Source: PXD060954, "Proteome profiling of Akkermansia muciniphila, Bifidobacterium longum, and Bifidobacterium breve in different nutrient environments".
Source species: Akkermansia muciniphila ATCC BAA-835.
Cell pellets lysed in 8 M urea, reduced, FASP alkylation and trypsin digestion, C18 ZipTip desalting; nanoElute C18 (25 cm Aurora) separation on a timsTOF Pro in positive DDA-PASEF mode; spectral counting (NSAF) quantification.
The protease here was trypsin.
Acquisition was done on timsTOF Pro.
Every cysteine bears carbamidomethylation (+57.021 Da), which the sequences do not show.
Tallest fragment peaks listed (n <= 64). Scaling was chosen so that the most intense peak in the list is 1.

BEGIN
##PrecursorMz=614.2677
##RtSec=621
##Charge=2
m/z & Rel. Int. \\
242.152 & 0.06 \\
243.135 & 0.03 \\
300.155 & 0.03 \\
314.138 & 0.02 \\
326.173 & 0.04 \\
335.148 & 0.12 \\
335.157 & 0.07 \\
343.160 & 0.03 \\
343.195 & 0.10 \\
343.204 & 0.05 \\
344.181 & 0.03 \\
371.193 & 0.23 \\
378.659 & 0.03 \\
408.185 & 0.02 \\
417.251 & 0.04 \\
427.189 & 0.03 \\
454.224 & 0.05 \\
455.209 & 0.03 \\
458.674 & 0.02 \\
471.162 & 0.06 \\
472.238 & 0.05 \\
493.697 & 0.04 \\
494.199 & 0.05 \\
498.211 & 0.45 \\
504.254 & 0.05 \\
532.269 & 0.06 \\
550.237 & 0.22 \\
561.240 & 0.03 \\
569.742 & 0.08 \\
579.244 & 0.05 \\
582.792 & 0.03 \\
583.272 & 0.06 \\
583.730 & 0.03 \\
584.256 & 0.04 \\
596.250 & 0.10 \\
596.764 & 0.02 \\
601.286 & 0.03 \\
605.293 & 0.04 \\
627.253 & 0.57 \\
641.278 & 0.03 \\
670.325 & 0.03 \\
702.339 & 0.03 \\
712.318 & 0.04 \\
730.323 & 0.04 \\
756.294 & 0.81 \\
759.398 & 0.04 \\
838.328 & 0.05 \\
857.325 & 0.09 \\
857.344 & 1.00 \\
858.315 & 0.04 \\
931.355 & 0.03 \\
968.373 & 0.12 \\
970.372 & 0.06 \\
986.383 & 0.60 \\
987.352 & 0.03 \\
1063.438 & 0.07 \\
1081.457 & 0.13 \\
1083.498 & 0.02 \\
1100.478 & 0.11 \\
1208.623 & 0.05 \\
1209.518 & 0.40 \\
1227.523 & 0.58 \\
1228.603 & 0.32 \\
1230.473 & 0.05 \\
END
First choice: AGLETEEYCR
Chance of being right: 99%
Modified residues: only the fixed ones
Precursor error: -2.4 ppm
Intensity explained: 70%
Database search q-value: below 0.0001
From protein: Siroheme decarboxylase (Amuc_0542, B2UP10)
Taxon: Akkermansia muciniphila
Measured neutral mass: 1226.521 Da
Residues whose order the peaks leave open: A1-G2, C9-R10
Peak annotations: 242.152 (b3), 243.135 (internal LE), 300.155 (internal GLE), 326.173 (internal LET-H2O), 335.148 (y2), 343.195 (a4), 344.181 (internal LET), 371.193 (b4), 454.224 (b5-H2O), 472.238 (b5), 493.697 (y7²⁺), 494.199 (y7²⁺ 13C), 498.211 (y3), 550.237 (y8²⁺), 569.742 (y9-H2O²⁺), 583.272 (b6-H2O), 601.286 (b6), 627.253 (y4), 712.318 (b7-H2O), 730.323 (b7), 756.294 (y5), 857.344 (y6), 968.373 (y7-H2O), 986.383 (y7), 1081.457 (y8-H2O), 1227.523 (prec)